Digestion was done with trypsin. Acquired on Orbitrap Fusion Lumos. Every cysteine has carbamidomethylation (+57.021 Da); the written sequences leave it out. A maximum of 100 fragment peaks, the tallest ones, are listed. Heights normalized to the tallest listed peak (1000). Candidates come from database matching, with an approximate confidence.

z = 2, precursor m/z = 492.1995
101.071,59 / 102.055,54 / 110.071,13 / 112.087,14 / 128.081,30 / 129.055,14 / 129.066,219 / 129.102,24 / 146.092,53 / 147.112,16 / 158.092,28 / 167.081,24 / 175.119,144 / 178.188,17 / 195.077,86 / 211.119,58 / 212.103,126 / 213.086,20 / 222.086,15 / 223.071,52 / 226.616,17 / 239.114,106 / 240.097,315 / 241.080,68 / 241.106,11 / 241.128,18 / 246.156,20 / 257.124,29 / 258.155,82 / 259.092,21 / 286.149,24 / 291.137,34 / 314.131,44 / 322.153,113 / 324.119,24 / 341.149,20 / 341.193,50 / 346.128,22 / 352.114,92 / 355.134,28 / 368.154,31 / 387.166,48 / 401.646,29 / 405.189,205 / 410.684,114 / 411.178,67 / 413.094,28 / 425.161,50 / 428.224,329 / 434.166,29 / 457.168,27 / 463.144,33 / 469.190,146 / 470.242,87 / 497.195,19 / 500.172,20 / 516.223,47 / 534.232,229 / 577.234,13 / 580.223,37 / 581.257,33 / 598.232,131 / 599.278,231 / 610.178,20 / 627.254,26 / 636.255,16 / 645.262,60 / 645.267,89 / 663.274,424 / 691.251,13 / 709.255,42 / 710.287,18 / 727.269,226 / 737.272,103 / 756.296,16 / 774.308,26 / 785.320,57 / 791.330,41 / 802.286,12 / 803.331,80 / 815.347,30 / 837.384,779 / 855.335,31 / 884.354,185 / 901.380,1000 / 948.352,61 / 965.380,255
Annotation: 175.119 [y1] | 322.153 [y2] | 469.190 [y3] | 598.232 [y4] | 727.269 [y5] | 855.335 [y6] | 257.124 [b2] | 158.092 [y1-NH3] | 258.155 [y2-CH4SO] | 405.189 [y3-CH4SO] | 534.232 [y4-CH4SO] | 580.223 [y4-H2O] | 663.274 [y5-CH4SO] | 355.134 [y5-H2O(2+)] | 791.330 [y6-CH4SO] | 239.114 [b2-H2O] | 240.097 [b2-NH3] | 368.154 [b3-H2O] | 497.195 [b4-H2O] | 101.071 [a1] | 102.055 [imm(E)] | 112.087 [imm(R-NH3)]
Possible peptides:
1) QQEEM[Oxidation]M[Oxidation]R: firm, 99%
Modified residues: oxidation on M5 and oxidation on M6 | Molecular formula: C36H62N12O16S2 | Explained intensity: 32% | Backbone bonds with an ion: 6 of 6 | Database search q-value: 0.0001 | Measured neutral mass: 982.384 Da | Residues whose order the peaks leave open: none